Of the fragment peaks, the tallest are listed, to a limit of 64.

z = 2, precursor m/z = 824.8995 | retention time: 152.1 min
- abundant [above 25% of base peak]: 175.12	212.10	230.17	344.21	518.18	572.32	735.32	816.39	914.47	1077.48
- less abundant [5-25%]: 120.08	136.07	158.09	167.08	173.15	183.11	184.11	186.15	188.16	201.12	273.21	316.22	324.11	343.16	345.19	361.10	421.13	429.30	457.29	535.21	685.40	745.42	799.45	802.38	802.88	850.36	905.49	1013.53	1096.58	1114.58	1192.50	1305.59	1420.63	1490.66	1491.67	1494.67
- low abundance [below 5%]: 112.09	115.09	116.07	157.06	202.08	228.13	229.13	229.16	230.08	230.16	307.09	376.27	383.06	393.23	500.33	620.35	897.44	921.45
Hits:
1. (tmt)-NIDINDVTPNC(mmts)R (confidence 99%)
Calculated monoisotopic mass: 1647.7912 Da | Intensity explained: 77% | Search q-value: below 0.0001 | Stretches of unproven order: P9-N10
Peak annotations: 175.12 [y1+]; 324.11 [y2+]; 535.21 [y4+]; 735.32 [y6+]; 850.36 [y7+]; 1077.48 [y9+]; 1192.50 [y10+]; 1305.59 [y11+]; 344.21 [b1+]; 457.29 [b2+]; 572.32 [b3+]; 685.40 [b4+]; 799.45 [b5+]; 914.47 [b6+]; 1013.53 [b7+]; 1114.58 [b8+]; 158.09 [y1-NH3+]; 307.09 [y2-NH3+]; 421.13 [y3-NH3+]; 518.18 [y4-NH3+]; 897.44 [b6-NH3+]; 1096.58 [b8-H2O+]; 316.22 [a1+]; 429.30 [a2+]; 816.39 [prec-NH3++]; 183.11 [int(VT-H2O)]; 184.11 [int(PN-CO)]; 201.12 [int(VT)]; 202.08 [int(ND-CO)]; 212.10 [int(PN)]; 228.13 [int(IN)]; 230.08 [int(ND)]; 343.16 [int(DIN)]; 361.10 [int(PNC(mmts))]; 112.09 [immonium R-NH3]; 230.17 [intact tag]

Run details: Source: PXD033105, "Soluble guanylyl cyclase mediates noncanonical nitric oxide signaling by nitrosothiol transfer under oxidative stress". Species listed for the study: Mus musculus and Rattus norvegicus. Proteins were proteolysed with trypsin. Recorded on Q Exactive HF.